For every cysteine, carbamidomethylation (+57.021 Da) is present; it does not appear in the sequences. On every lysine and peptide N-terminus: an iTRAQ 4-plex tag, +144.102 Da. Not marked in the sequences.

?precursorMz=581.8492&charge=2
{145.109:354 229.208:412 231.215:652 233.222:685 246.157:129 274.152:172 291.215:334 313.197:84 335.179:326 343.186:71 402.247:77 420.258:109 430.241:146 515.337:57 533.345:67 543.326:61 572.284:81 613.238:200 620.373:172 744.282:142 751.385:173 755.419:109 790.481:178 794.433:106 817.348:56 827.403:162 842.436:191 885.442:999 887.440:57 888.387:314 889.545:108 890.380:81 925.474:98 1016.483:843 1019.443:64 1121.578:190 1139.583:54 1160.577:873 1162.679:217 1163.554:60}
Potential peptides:
1) EVGLSLEK (prob. 0.99)
Calculated monoisotopic mass: 1161.6849 Da | Error: -0.9 ppm | Intensity explained: 21% | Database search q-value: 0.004 | Precursor neutral mass: 1161.684 Da | Order taken from the database: none
Ions assigned:
| m/z | ion |
|---|---|
| 145.109 | intact tag |
| 246.157 | a1 |
| 274.152 | b1 |
| 291.215 | y1 |
| 402.247 | a3 |
| 420.258 | y2 |
| 430.241 | b3 |
| 515.337 | y3-H2O |
| 533.345 | y3 |
| 543.326 | b4 |
| 620.373 | y4 |
| 790.481 | y6 |
| 889.545 | y7 |

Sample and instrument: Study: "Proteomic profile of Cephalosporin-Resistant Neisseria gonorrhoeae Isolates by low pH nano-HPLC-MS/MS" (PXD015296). The sample under study is from Neisseria gonorrhoeae. The study compares the whole-cell proteomes of three extended-spectrum cephalosporin-resistant Neisseria gonorrhoeae clinical isolates with the susceptible reference strain ATCC 49226 to explore resistance mechanisms. All four strains were labelled with iTRAQ 4plex, mixed, and fractionated by high-pH reversed-phase chromatography before low-pH nano-LC-MS/MS. Experimental condition: material: cells; medium: GC agar; time: 20 h growth; extract: whole-cell lysate, tryptic peptides; itraq channels: reference strain ATCC 49226 (114) and three cephalosporin-resistant clinical isolates (115, 116, 117). Digestion: trypsin. The experiment used Q Exactive as its mass spectrometer.